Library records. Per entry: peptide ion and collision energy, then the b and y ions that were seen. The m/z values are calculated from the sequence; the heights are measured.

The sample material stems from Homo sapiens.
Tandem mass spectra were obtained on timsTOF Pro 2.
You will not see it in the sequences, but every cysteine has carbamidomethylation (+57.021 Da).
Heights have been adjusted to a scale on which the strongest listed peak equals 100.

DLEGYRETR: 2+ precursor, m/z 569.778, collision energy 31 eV
229.12 100 b2
276.17 69 y2
405.21 26 y3
415.18 24 b4
578.25 43 b5
724.37 22 y5
734.35 12 b6
781.40 11 y6
863.39 53 b7
964.44 43 b8

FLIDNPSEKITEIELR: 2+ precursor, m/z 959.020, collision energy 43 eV
261.16 88 b2
288.20 98 y2
374.24 58 b3
417.25 40 y3
489.27 72 b4
530.33 100 y4
603.31 20 b5
659.37 20 y5
700.37 46 b6
760.42 20 y6
873.50 54 y7
916.44 44 b8
1157.62 22 b10
1217.67 48 y10
1314.73 80 y11
1387.71 72 b12
1543.80 20 y13

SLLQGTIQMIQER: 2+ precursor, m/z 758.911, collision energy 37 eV
314.21 54 b3
545.30 50 y4
676.34 98 y5
804.40 44 y6
917.49 21 y7
1018.53 100 y8
1075.56 52 y9
1203.61 23 y10
1316.70 85 y11